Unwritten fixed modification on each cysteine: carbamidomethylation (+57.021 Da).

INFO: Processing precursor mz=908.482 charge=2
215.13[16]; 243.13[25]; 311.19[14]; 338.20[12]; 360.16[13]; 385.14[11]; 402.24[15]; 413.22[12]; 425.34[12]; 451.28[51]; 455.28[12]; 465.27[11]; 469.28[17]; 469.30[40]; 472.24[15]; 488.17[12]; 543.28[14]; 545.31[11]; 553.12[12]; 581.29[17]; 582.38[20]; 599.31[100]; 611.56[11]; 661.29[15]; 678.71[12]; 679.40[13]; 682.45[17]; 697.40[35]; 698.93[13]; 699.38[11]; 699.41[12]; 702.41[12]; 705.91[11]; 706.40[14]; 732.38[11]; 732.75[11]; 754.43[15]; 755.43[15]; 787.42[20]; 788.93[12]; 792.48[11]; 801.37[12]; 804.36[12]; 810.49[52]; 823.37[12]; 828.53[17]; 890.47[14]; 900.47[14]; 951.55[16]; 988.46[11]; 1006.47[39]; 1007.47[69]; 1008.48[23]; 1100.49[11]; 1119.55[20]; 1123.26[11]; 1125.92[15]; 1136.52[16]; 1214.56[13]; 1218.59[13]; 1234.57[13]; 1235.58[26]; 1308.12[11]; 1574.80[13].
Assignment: ELLLLDLSTDSAQELR
Reliability: 75%
Peak assignments:
545.31  y4
1006.47  y9
1119.55  y10
1234.57  y11
787.42  y14^2+
243.13  b2
469.30  b4
582.38  b5
697.40  b6
810.49  b7
599.31  y5-NH3
801.37  y7-NH3
988.46  y9-H2O
338.20  b3-H2O
451.28  b4-H2O
679.40  b6-H2O
792.48  b7-H2O
215.13  a2
455.28  internal LLLD

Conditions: Conditions of this sample: organism: Macaca fascicularis; material: sperm. The proteins were cleaved with trypsin. Recorded on timsTOF Pro.